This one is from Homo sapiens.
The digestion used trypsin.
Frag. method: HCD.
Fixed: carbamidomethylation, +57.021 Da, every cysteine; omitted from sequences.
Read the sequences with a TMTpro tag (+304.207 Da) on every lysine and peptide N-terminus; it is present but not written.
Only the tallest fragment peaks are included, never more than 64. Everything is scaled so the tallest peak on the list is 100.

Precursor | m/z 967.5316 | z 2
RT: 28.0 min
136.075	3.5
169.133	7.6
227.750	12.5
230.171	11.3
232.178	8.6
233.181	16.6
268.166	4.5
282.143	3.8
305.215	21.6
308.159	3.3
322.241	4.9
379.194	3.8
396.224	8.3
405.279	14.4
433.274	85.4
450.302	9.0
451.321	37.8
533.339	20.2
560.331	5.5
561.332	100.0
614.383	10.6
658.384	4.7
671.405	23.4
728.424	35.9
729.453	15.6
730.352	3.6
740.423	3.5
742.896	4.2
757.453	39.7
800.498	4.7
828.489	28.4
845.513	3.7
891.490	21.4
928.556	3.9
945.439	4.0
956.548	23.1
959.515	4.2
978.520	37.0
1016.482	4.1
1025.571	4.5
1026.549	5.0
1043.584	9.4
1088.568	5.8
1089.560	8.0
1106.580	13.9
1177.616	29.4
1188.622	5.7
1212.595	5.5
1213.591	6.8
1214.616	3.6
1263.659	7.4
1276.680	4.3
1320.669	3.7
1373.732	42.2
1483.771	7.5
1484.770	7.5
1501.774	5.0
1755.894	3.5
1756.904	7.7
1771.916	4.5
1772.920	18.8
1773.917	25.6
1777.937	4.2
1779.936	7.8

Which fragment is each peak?
immonium Y 136.075, internal PVA 268.166, tag ion 305.215, internal QPVA 396.224, a1 405.279, b1 433.274, y1 451.321, a2 533.339, b2 561.332, y2 614.383, b3 658.384, y3 671.405, y4 728.424, a4 729.453, b4-NH3 740.423, y11-NH3 2+ 742.896, b4 757.453, a5 800.498, b5 828.489, y5 891.490, a6 928.556, b6 956.548, y6 978.520, b7-H2O 1025.571, b7-NH3 1026.549, b7 1043.584, y7-H2O 1088.568, y7-NH3 1089.560, y7 1106.580, y8 1177.616, b8-H2O 1188.622, b9 1263.659, y9 1276.680, y10 1373.732, y11-NH3 1484.770

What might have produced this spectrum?
QQPVAQSYGGYK
Confidence in the match: confident, 99%

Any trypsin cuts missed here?
No site was missed.

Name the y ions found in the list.
y1, y2, y3, y4, y5, y6, y7, y8, y9 and y10.

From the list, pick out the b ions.
b1, b2, b3, b4, b5, b6, b7 and b9.

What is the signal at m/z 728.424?
What appears at m/z 728.424 is y4, namely the last 4 residues (GGYK), charge 1+.